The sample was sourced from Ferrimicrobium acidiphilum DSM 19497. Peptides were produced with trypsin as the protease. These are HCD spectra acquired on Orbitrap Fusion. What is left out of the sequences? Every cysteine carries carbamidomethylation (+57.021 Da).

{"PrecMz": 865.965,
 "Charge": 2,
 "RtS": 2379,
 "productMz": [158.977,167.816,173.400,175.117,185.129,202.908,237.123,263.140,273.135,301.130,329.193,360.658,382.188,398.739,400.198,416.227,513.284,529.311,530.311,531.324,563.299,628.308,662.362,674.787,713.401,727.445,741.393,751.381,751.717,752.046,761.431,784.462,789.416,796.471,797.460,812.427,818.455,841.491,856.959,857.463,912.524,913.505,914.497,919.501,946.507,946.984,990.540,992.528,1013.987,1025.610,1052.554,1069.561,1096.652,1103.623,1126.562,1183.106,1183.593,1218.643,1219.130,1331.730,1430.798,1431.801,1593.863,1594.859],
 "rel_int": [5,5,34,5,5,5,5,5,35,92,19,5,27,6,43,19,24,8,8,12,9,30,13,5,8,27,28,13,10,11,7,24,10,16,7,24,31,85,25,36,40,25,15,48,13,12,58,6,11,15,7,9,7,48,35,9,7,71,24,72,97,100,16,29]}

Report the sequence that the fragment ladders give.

A neutral mass of 1729.915 Da follows from the precursor at m/z 865.965 with charge 2+.

y ladder (C-terminus first), start = water + proton (19.018):
y1 175.117: +156.099 = R
y3 329.193: +154.076 = perhaps G + P (order unknown)
y5 563.299: +234.106 = perhaps A + Y, or F + S, or H + P (order unknown)
y6 662.362: +99.063 = V
y7 761.431: +99.069 = V
y8 818.455: +57.024 = G
y9 919.501: +101.046 = T
y10 990.540: +71.039 = A
y11 1103.623: +113.083 = L/I
y12 1218.643: +115.020 = D
y13 1331.730: +113.087 = L/I
y14 1430.798: +99.068 = V
y15 1593.863: +163.065 = Y
Going from the last y ion to the whole peptide (MH+): 137.06 = H

From the N-terminus, the b series, with one proton (1.007) as its origin:
b2 301.130: +300.123 = perhaps H + Y, or N + W (order unknown)
b3 400.198: +99.068 = V
b4 513.284: +113.086 = L/I
b5 628.308: +115.024 = D
b6 741.393: +113.085 = L/I
b7 812.427: +71.034 = A
b? 1069.561: +257.134 = perhaps A + W, or E + K, or R + T (order unknown)

Combined: HYVLDLATGVV(234.106 Da)(154.076 Da)R. These steps give only the mass of each gap. Any L could be I.

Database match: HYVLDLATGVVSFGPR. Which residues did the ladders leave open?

Gap 234.106 -> SF (234.100)
Gap 154.076 -> GP (154.074)
The whole peptide comes to 1729.915 Da, against 1729.915 measured.

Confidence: 99%
Peak identities:
  175.117 y1
  185.129 int. LA
  263.140 int. YV
  273.135 a2
  301.130 b2
  329.193 y3
  382.188 b3-H2O
  400.198 b3
  513.284 b4
  563.299 y5
  628.308 b5
  662.362 y6
  713.401 a6
  741.393 b6
  761.431 y7
  812.427 b7
  818.455 y8
  856.959 prec-H2O++
  857.463 prec-H2O++ iso1
  919.501 y9
  990.540 y10
  1069.561 b10
  1103.623 y11
  1218.643 y12
  1331.730 y13
  1430.798 y14
  1431.801 y14 iso1
  1593.863 y15
  1594.859 y15 iso1